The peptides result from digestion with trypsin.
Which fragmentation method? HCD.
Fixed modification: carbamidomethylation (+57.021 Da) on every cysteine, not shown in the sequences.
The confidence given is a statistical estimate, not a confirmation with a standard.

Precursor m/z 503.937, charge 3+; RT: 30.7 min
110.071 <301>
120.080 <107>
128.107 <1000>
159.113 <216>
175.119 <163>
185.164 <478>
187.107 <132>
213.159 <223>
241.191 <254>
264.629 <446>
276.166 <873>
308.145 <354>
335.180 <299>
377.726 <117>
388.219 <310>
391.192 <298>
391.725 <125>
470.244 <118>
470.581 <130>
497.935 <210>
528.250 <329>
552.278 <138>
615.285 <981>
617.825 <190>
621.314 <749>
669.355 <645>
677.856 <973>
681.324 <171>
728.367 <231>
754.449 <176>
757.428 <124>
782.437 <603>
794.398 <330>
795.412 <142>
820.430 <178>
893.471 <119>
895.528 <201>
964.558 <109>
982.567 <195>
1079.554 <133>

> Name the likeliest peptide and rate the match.
(ac)-LIDREIISHDTR
Estimated confidence: 0.99

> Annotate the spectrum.
- 110.07: Imm-H
- 128.11: a1
- 175.12: y1
- 241.19: a2
- 264.63: y4 2+
- 276.17: y2
- 308.15: y5 2+
- 335.18: b5 2+
- 391.19: y3
- 391.73: b6 2+
- 497.94: p-H2O 3+
- 528.25: y4
- 615.29: y5
- 617.83: b10 2+
- 621.31: y10 2+
- 669.36: b5
- 677.86: y11 2+
- 728.37: y6
- 754.45: a6
- 782.44: b6
- 895.53: b7

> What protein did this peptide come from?
NADH-cytochrome b5 reductase 3 (CYB5R3, P00387), residues 47 to 58.